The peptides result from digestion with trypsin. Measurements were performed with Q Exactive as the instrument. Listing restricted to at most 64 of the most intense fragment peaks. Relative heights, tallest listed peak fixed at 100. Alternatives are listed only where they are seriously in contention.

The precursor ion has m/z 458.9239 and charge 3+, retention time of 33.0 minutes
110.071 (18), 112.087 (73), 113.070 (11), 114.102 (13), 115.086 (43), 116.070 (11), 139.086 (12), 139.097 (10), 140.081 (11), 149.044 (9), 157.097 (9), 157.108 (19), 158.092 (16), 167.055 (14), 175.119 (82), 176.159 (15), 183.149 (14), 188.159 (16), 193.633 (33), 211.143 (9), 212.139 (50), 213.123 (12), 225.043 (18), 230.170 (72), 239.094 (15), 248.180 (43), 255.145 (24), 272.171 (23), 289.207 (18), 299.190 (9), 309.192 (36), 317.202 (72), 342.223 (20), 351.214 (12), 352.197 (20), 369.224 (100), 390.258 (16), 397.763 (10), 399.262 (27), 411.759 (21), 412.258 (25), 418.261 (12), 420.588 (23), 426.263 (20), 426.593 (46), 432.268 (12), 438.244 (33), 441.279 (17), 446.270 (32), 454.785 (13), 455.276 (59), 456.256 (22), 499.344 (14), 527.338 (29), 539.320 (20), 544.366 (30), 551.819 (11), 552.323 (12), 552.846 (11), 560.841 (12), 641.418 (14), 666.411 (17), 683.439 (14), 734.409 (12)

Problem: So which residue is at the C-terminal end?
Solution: The residue is arginine (R).

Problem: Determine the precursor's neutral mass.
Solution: In daltons, 1373.750, from (m/z − 1.00728) × 3.

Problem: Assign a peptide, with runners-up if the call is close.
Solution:
1. (+229.16)-SPLRRS(+79.97)PPR, probability 0.99

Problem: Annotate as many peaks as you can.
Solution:
175.12  y(1)
272.17  y(2)
369.22  y(3)
317.20  b(1)
527.34  b(3)
683.44  b(4)
342.22  b(4)++
157.11  y(1)-H2O
158.09  y(1)-NH3
255.15  y(2)-NH3
351.21  y(3)-H2O
352.20  y(3)-NH3
438.24  y(4)-H3PO4
432.27  y(7)-H3PO4++
666.41  b(4)-NH3
411.76  b(5)-NH3++
454.79  b(6)-H3PO4++
289.21  a(1)
499.34  a(3)
426.26  prec-H3PO4+++
112.09  immonium R-NH3
230.17  cleaved tag

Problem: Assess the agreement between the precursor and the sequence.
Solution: The m/z calculates to 458.9238, so the error is +0.2 ppm.